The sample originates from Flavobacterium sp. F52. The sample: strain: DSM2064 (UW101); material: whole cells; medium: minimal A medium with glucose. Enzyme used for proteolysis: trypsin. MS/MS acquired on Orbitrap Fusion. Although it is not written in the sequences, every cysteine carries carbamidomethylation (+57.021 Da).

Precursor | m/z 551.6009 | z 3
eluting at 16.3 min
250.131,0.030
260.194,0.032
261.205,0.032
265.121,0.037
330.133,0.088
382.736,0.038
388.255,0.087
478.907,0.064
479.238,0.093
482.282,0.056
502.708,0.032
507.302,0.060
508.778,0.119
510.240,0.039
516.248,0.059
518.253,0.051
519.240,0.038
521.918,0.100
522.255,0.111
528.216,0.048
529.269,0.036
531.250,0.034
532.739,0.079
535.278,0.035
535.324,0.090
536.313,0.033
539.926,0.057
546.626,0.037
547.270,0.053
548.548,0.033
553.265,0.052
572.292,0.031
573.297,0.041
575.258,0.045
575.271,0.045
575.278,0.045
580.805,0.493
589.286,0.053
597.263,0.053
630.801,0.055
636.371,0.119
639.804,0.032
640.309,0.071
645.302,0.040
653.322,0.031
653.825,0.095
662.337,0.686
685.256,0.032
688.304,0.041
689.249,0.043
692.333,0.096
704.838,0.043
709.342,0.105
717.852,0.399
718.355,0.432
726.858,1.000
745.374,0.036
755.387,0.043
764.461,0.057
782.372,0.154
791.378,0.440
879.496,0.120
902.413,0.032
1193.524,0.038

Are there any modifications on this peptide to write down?
Nope.

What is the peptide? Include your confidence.
AEEYGSHDKTFQIK
Confidence: firm, 99%

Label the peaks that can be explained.
- y2, 260.194
- y3, 388.255
- y4, 535.324
- y5, 636.371
- y6, 764.461
- y6^2+, 382.736
- y7, 879.496
- y8^2+, 508.778
- y10^2+, 580.805
- y11^2+, 662.337
- y12^2+, 726.858
- y13^2+, 791.378
- b3, 330.133
- y10-NH3^2+, 572.292
- y11-NH3^2+, 653.825
- y12-H2O^2+, 717.852
- y13-H2O^2+, 782.372
- b12-H2O^2+, 688.304
- y12-H2O^2+ 13C, 718.355